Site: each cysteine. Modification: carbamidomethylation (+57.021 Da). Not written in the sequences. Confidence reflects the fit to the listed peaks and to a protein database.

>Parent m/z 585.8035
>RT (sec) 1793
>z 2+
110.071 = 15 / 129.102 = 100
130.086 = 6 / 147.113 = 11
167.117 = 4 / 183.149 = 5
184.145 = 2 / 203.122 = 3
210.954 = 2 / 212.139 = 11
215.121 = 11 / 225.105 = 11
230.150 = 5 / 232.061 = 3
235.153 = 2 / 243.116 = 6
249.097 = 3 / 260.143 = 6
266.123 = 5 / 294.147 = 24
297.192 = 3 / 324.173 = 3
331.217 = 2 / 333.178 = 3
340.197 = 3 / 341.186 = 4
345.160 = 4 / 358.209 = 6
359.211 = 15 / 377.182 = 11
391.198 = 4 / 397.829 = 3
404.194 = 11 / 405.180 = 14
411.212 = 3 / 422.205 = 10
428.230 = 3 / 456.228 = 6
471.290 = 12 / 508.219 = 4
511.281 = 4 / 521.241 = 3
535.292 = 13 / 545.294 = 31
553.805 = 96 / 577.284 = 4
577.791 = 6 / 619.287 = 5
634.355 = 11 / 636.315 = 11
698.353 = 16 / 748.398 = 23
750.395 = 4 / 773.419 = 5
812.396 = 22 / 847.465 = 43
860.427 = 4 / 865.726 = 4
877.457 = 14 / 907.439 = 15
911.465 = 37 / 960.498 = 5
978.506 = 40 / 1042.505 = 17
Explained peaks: 147.113 y1 +K; 294.147 y2 +M(ox); 422.205 y3 +Q; 535.292 y4 +I; 698.353 y5 +Y; 812.396 y6 +N; 911.465 y7 +V; 1042.505 y8 +M; 260.143 b2 +KM; 359.211 b3 +V; 636.315 b5 +NY; 877.457 b7 +IQ; 129.102 y1-H2O; 130.086 y1-NH3; 230.150 y2-CH4SO; 358.209 y3-CH4SO; 404.194 y3-H2O; 405.180 y3-NH3; 471.290 y4-CH4SO; 634.355 y5-CH4SO; 748.398 y6-CH4SO; 847.465 y7-CH4SO; 978.506 y8-CH4SO; 243.116 b2-NH3; 619.287 b5-NH3; 860.427 b7-NH3; 960.498 b8-CH4SO; 331.217 a3; 553.805 parent-CH4SO++; 577.284 parent-NH3++; 345.160 int. MVN; 377.182 int. VNY; 391.198 int. NYI; 508.219 int. MVNY
Putative peptide: KMVNYIQM(ox)K - 0.99
Chemical formula: C51H87N13O14S2 | Error: -1.1 ppm | Protein: Twinfilin-2 (TWF2, Q6IBS0) | Position in protein: 196-204 | Organism: Homo sapiens | Neutral mass: 1169.592 Da | Residues whose order the peaks leave open: none

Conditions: The sample was sourced from Homo sapiens. Fragmentation | HCD.